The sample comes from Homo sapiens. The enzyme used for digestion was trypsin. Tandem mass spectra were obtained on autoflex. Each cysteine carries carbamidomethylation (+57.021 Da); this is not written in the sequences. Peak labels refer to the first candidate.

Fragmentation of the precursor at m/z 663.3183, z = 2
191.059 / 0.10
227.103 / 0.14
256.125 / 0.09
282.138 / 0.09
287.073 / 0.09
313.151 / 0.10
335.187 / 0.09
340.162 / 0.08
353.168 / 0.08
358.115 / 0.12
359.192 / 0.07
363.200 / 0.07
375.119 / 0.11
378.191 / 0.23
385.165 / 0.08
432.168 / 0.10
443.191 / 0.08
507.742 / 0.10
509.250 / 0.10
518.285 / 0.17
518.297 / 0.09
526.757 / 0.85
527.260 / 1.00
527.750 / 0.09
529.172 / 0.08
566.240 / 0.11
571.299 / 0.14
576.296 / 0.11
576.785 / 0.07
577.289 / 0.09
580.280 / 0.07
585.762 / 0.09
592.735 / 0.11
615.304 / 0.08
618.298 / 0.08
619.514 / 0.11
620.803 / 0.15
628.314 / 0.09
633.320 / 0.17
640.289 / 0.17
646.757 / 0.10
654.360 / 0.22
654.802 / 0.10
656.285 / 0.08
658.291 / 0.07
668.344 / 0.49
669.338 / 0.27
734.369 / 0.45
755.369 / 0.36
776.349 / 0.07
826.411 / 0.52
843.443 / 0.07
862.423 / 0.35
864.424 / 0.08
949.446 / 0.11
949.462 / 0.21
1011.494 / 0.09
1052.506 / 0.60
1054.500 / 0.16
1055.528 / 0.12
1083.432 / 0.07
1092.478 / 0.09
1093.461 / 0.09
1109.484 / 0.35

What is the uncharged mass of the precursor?
1324.622 Da. Working: subtract the proton mass 1.00728 from the m/z, then multiply by 2.

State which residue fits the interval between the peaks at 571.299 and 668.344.
The gap comes to 97.045. The residue that fits is proline (P), residue mass 97.053.

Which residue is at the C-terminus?
Residue: arginine (R).

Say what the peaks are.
{"363.200": "y3 +TSR", "571.299": "y5 +AH", "668.344": "y6 +P", "378.191": "y7++ +S", "826.411": "y8 +A", "1052.506": "y10 +PE", "526.757": "y10++", "576.296": "y11++ +V", "256.125": "b3-H2O", "640.289": "b7-H2O", "654.802": "precursor-NH3++", "527.260": "y10++ iso1"}

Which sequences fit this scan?
SSVPEASPAHTSR
ID confidence: high
Next best: none